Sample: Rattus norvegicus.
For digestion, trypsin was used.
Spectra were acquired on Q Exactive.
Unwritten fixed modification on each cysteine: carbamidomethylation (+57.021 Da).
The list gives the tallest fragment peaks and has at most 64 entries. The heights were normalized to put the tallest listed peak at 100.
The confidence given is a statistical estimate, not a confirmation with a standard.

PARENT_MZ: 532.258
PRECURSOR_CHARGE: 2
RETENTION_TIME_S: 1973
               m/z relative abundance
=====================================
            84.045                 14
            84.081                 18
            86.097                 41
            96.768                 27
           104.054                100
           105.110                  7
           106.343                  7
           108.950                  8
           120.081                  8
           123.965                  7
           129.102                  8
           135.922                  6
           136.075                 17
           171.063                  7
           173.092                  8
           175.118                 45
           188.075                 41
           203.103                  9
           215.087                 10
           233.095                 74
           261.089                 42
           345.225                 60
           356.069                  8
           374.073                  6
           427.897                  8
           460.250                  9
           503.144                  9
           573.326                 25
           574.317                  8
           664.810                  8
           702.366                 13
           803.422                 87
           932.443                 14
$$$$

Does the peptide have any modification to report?
None.

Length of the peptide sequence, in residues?
Its length is 9 residues.

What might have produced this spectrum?
METELDGLR (99%)

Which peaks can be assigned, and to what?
{"104.054": "imm M", "803.422": "y(7)", "233.095": "a(2)", "345.225": "y(3)", "175.118": "y(1)", "261.089": "b(2)", "86.097": "imm L/I", "84.045": "imm E-H2O", "460.250": "y(4)"}